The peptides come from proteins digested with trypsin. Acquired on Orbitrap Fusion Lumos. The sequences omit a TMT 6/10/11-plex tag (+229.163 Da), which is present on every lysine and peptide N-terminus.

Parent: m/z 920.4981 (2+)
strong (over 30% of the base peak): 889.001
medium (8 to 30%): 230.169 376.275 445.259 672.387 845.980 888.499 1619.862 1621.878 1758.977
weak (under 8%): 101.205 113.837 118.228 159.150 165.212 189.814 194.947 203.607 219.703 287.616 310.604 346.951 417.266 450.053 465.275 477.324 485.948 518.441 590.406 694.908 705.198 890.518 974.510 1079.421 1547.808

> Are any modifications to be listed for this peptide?
Yes, the peptide carries oxidation on M8.

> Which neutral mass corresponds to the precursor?
The value is 1838.982 Da, the product of (m/z − 1.00728) and 2.

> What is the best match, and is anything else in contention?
{"SQLNSQSM(ox)EITK": "very strong"}

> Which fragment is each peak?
{"376.275": "y1 +K", "477.324": "y2 +T", "590.406": "y3 +I", "445.259": "b2 +SQ", "672.387": "b4 +LN", "974.510": "b7 +SQS", "417.266": "a2", "888.499": "prec-CH4SO++", "230.169": "intact tag"}

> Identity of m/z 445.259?
The ion observed at m/z 445.259 is b2. It represents the first 2 residues (SQ), charge 1+.

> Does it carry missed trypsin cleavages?
Count: 0.

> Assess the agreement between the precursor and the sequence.
The m/z should be 920.4980 in theory, so the error is +0.2 ppm.

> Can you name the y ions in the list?
y1, y2 and y3.